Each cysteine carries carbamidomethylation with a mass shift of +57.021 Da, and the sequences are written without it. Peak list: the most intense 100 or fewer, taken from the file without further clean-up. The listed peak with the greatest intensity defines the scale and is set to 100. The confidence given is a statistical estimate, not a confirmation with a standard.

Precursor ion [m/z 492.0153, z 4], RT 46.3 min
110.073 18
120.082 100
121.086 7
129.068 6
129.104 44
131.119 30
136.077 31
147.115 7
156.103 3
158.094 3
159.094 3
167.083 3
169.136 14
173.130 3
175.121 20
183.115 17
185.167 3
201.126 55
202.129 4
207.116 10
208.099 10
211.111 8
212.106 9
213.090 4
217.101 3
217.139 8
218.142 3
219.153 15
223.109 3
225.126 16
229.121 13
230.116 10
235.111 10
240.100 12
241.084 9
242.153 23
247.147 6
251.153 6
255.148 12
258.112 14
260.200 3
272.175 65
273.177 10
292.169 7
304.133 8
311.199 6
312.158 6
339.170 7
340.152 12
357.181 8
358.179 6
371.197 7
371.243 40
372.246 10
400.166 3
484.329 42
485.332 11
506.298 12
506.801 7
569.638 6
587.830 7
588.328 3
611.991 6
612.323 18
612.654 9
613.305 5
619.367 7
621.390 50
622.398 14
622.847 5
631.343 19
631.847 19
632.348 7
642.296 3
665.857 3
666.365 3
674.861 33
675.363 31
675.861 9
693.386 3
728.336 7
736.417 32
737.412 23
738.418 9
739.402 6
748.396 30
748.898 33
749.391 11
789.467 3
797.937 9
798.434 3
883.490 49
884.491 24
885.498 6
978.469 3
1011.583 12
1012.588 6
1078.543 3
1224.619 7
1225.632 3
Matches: {"IQEVFSSYKFN(deam)HLVPR": "secure, 99%"}
PTMs: deamidation on N11
Molecular formula: C92H137N23O25
Precursor mass error: +8.4 ppm
Matched intensity: 75%
Bond coverage: 14 of 15
Protein: Protein farnesyltransferase subunit beta (FNTB, P49356)
Measured neutral mass: 1964.032 Da
Residues the ladder does not order: I1-Q2
Matched peaks: imm. F = 120.082, y2 = 272.175, internal EV-28 = 201.126, y5 = 621.390, y7 = 883.490, y4 = 484.329, y3 = 371.243, y11^2 = 674.861, y12^2 13C = 748.898, y6 = 736.417, imm. Y = 136.077, y11^2 13C = 675.363, y12^2 = 748.396, y7 13C = 884.491, b2 = 242.153, y1 = 175.121, y10^2 = 631.343, y10^2 13C = 631.847, imm. H = 110.073, b2-17 = 225.126, internal VF-28 = 219.153, internal QE = 258.112, y5 13C = 622.398, internal EV = 229.121, y2-17 = 255.148, y8 = 1011.583, internal QE-18 = 240.100, y8^2 = 506.298, y4 13C = 485.332, y2 13C = 273.177, internal QE-28 = 230.116, y3 13C = 372.246, internal FS = 235.111, internal FS-28 = 207.116, y11^2 13C2 = 675.861, y13^2 = 797.937, internal EV-18 = 211.111, internal QEV = 357.181, internal YK = 292.169, imm. F 13C = 121.086, y9^2 = 587.830, b3 = 371.197, internal QEV-18 = 339.170, y8^2 13C = 506.801, y10^2 13C2 = 632.348, y8 13C = 1012.588, y7 13C2 = 885.498, internal HL = 251.153, internal VF = 247.147, y5^2 = 311.199, internal EV-28 13C = 202.129, y13^2 13C = 798.434, y11-18^2 = 665.857, internal FS-18 = 217.101, y1-17 = 158.094, y9^2 13C = 588.328, internal FN(deam)H = 400.166

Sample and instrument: Sample from Homo sapiens. Proteins were subjected to digestion with trypsin. MS/MS fragmentation: HCD.